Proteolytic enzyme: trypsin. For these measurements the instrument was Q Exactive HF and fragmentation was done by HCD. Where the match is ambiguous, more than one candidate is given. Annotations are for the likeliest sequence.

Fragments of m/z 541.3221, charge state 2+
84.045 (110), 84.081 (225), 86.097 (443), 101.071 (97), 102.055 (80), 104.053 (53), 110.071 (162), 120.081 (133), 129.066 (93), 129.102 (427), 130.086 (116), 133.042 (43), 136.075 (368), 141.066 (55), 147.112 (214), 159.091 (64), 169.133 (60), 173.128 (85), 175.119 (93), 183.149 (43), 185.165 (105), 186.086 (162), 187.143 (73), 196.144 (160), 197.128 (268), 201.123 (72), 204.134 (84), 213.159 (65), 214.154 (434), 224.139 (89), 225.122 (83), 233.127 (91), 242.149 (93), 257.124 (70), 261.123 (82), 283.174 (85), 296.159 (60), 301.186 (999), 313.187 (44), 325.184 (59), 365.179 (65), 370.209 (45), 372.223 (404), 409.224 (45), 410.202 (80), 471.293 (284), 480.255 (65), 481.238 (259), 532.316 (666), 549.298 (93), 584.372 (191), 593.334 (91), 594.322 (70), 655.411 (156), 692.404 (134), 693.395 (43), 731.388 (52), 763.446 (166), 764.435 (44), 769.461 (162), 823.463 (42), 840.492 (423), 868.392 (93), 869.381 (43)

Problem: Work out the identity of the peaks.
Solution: 147.112: y1 +K, 204.134: y2 +G, 301.186: y3 +P, 372.223: y4 +A, 471.293: y5 +V, 584.372: y6 +I, 655.411: y7 +A, 769.461: y8 +N, 840.492: y9 +A, 242.149: b2 +QI, 313.187: b3 +A, 129.102: y1-H2O, 130.086: y1-NH3, 283.174: y3-H2O, 823.463: y9-NH3, 224.139: b2-H2O, 225.122: b2-NH3, 296.159: b3-NH3, 410.202: b4-NH3, 480.255: b5-H2O, 481.238: b5-NH3, 593.334: b6-H2O, 594.322: b6-NH3, 692.404: b7-H2O, 693.395: b7-NH3, 763.446: b8-H2O, 764.435: b8-NH3, 101.071: a1, 214.154: a2, 532.316: p-H2O++, 185.165: int. IV-CO, 186.086: int. AN, 213.159: int. IV, 257.124: int. ANA, 325.184: int. VAPG, 370.209: int. IANA, 84.045: imm Q-NH3, 84.081: imm K-NH3, 86.097: imm L/I

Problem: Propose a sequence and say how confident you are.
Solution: QIANAIVAPGK
Confidence in the match: almost certain